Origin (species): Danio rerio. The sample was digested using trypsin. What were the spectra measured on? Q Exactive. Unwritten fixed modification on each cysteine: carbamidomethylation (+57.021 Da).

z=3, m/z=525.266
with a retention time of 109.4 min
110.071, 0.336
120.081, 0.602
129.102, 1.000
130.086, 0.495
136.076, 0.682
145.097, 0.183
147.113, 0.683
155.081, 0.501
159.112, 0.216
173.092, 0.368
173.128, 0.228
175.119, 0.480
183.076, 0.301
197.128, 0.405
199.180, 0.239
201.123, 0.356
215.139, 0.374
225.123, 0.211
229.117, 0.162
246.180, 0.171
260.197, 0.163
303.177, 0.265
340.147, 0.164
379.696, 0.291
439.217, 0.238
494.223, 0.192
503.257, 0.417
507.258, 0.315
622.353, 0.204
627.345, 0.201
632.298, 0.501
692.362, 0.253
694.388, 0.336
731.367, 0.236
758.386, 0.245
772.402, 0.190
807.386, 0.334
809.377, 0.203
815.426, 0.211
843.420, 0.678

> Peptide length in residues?
Its length is 13 residues.

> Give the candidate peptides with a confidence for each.
VRELESEVEAEQR
Reliability: 98%

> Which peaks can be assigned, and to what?
b(2)-NH3²⁺ = 120.081, y(1) = 175.119, y(2) = 303.177, y(4) = 503.257, b(5) = 627.345, y(5) = 632.298, y(6) = 731.367, a(7) = 815.426, b(7) = 843.420

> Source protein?
Myosin heavy chain, fast skeletal muscle (zgc:66156, A0AB32TF38), residues 1822 to 1834 (not unique: other genes encoding it, 8).

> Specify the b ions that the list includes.
b5 and b7.

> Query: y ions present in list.
y1, y2, y4, y5 and y6.

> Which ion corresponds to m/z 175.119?
The peak at m/z 175.119 comes from y(1), that is, the last residue (R), charge 1+.